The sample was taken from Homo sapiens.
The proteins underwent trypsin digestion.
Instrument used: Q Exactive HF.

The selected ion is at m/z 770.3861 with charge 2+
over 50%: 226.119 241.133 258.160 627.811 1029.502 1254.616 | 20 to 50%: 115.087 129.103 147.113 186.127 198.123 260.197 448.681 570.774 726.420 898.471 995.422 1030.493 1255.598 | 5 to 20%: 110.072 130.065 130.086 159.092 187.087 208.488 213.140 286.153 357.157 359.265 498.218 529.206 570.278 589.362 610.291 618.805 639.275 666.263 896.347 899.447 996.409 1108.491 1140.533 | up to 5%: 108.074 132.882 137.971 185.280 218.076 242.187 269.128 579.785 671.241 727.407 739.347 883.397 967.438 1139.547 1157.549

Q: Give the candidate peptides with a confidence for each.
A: WVPQMGDHTEVLK (confidence 0.99)

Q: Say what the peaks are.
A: 110.072 immonium H, 129.103 y1-18, 130.086 y1-17, 147.113 y1, 159.092 immonium W, 198.123 int. PQ-28, 226.119 int. PQ, 242.187 y2-18, 258.160 a2, 260.197 y2, 286.153 b2, 357.157 int. PQM, 359.265 y3, 529.206 int. PQMGD, 570.278 y10-18^2+, 570.774 y10-17^2+, 589.362 y5, 618.805 y11-18^2+, 627.811 y11^2+, 666.263 int. PQMGDH, 726.420 y6, 898.471 y8, 1029.502 y9, 1139.547 y10-18, 1140.533 y10-17, 1157.549 y10, 1254.616 y11